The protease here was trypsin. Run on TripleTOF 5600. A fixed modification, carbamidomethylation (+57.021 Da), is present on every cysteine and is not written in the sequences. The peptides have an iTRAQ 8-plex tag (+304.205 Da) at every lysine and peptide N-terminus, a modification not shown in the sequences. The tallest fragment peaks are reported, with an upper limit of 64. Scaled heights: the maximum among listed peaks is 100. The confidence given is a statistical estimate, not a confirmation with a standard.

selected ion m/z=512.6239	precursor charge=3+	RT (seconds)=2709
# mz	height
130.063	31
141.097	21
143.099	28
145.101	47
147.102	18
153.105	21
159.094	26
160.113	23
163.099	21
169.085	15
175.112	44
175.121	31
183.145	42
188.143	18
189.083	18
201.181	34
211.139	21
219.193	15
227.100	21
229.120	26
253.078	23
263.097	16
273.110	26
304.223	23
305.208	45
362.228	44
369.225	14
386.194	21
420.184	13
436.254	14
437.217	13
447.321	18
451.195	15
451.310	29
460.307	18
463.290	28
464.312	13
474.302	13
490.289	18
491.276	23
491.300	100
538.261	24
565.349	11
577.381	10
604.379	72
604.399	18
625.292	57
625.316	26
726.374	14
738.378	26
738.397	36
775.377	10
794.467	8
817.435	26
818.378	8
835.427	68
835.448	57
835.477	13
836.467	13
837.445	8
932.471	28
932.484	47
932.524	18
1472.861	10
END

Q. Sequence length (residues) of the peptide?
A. Residue count: 10.

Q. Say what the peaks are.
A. 159.094 is immonium W, 175.121 is y1, 420.184 is y3-NH3, 437.217 is y3, 463.290 is a1, 491.300 is b1, 538.261 is y4, 604.379 is b2, 625.292 is y5, 738.378 is y6, 817.435 is y7-H2O, 835.427 is y7, 932.484 is y8

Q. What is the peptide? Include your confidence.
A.
1. WLPPLSTFDR - 99%

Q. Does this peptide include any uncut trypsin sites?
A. There are none.

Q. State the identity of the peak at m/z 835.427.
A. m/z 835.427 is y7: the last 7 residues (PLSTFDR), charge 1+.

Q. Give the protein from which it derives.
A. Nuclear pore complex protein NUP43 (Ahy_B01g055153, A0A445AVB7), residues 28 to 37 (not unique: other genes encoding it, 1).

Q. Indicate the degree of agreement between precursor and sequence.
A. Calc. m/z 512.6223, error +3.1 ppm.